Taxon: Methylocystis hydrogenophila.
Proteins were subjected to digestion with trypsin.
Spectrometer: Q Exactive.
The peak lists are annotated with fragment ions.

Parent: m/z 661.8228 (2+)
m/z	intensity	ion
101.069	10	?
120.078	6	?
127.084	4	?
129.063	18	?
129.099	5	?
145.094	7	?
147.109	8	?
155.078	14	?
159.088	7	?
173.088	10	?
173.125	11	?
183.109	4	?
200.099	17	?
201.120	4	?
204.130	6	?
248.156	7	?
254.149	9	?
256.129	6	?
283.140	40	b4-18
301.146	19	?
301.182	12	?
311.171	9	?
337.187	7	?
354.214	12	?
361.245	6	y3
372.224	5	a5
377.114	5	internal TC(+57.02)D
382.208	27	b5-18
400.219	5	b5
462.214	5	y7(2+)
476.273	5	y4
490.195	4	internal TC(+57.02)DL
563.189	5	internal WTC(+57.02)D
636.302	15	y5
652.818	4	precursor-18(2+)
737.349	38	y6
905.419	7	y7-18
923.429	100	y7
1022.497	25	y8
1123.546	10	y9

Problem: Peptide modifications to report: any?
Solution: Yes, it is modified: carbamidomethylation on C8.

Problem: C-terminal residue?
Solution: Lysine, i.e. K.

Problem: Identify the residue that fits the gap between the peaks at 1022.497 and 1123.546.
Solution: Difference 101.049, in line with threonine (T) (residue mass 101.048).

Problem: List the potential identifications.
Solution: GAATVWTC(+57.02)DLTK
Match probability: 99%

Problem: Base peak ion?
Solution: The peak at m/z 923.429 is assigned to y7, which represents the last 7 residues (WTCDLTK), charge 1+.

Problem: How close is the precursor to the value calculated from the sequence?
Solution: The expected m/z is 661.8241, making the error -2.0 ppm.